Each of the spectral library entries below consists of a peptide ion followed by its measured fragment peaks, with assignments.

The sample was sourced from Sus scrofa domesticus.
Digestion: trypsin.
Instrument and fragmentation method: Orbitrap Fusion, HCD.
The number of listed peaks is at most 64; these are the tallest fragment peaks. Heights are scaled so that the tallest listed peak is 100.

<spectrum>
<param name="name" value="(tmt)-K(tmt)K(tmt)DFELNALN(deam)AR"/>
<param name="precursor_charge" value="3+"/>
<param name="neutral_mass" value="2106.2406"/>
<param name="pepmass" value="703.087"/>
<moz>110.071 114.066 156.123 158.092 158.129 158.136 173.149 173.492 175.119 188.159 211.118 229.129 230.170 246.156 248.180 315.176 343.172 344.156 361.182 376.274 457.766 458.849 472.847 494.370 511.483 521.655 521.989 529.858 530.359 545.335 545.669 587.427 653.386 654.417 659.340 668.413 671.853 697.412 710.958 711.462 724.953 761.408 767.976 768.484 781.474 781.976 795.973 803.498 805.574 817.495 874.039 883.542 902.592 904.596 905.593 923.038 931.047 931.550 966.549 975.062 975.560 976.062 1048.545 1049.540</moz>
<abundance>2 2 2 4 1 2 2 16 15 1 1 6 14 100 14 3 2 4 9 2 2 2 2 1 2 3 4 2 24 2 3 3 2 5 2 10 6 2 2 2 5 2 2 2 2 18 1 6 2 12 5 2 2 2 2 2 2 26 3 3 10 14 3 3</abundance>
<assignment>"" "" "" "y1-NH3+" "" "" "" "" "y1+" "" "" "y2-NH3+" "cleaved tag" "y2+" "" "" "y3-H2O+" "y3-NH3+" "y3+" "" "" "" "b2++" "" "" "" "" "" "b3++" "" "" "b1+" "" "" "y6+" "b5++" "" "parent-NH3+++" "" "" "b6++" "" "" "" "" "b7++" "" "" "" "b8++" "b9++" "" "" "" "" "b10-NH3++" "" "b10++" "" "" "" "" "y9+" "y9+ isotope"</assignment>
</spectrum>
Match confidence: 99%

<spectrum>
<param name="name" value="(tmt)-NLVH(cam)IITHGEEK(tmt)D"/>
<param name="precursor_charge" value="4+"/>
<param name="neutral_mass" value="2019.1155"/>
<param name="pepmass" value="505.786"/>
<moz>102.055 110.071 111.055 120.081 134.045 141.066 158.092 159.076 167.092 173.488 173.498 175.119 183.123 187.071 188.159 195.087 217.634 230.170 248.181 306.159 343.254 344.213 345.196 353.731 361.729 365.239 367.229 375.226 375.727 376.275 381.571 381.905 396.247 405.578 415.253 418.271 424.586 429.302 432.268 457.297 458.269 467.599 474.813 487.307 488.811 491.303 510.614 517.325 525.335 530.329 538.842 539.336 541.317 556.365 602.333 605.315 610.323 620.345 627.368 678.889 731.378 749.388 750.447 806.408</moz>
<abundance>7 100 6 6 4 5 4 8 8 5 5 16 4 6 5 4 4 76 41 4 7 16 5 4 4 21 5 4 91 12 4 4 23 13 5 32 6 5 21 12 7 6 43 8 22 29 4 7 7 84 6 14 5 9 11 4 5 25 4 5 4 8 6 22</abundance>
<assignment>"imm. E" "imm. H" "" "" "y1+" "" "" "internal-GE-CO" "internal-HG-CO" "" "" "" "" "internal-GE" "" "internal-HG" "" "cleaved tag" "" "" "" "b1+" "" "" "" "" "" "" "b4++" "" "" "" "" "b8+++" "" "" "b9+++" "a2+" "b5++" "b2+" "" "b10+++" "" "internal-EK(tmt)" "b6++" "y2+" "b11+++" "" "" "b7-H2O++" "" "b7++" "" "b3+" "y3-H2O+" "" "" "y3+" "b9-H2O++" "" "y4-H2O+" "y4+" "b4+" "y5+"</assignment>
</spectrum>
Match confidence: 90%